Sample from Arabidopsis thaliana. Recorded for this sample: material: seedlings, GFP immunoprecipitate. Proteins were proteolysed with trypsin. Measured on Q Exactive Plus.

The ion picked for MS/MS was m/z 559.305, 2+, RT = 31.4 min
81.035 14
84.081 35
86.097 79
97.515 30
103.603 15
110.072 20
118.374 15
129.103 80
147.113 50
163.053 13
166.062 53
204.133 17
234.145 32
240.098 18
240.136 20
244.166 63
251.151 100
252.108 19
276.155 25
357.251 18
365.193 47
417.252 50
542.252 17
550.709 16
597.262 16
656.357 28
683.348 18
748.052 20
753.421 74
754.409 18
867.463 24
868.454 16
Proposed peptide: IHNPPPVESK (99%)
PTMs: none
Matched intensity: 56%
Cleavages seen: 5 of 9
Organism: Arabidopsis thaliana
Order not fixed by the main ion series: I1-H2, V7-E8
Interpreted peaks: 84.081 = imm. K-NH3; 86.097 = imm. L/I; 110.072 = imm. H; 129.103 = y1-H2O; 147.113 = y1; 234.145 = y2; 251.151 = b2; 252.108 = internal HN; 365.193 = b3; 656.357 = b6; 753.421 = y7; 867.463 = y8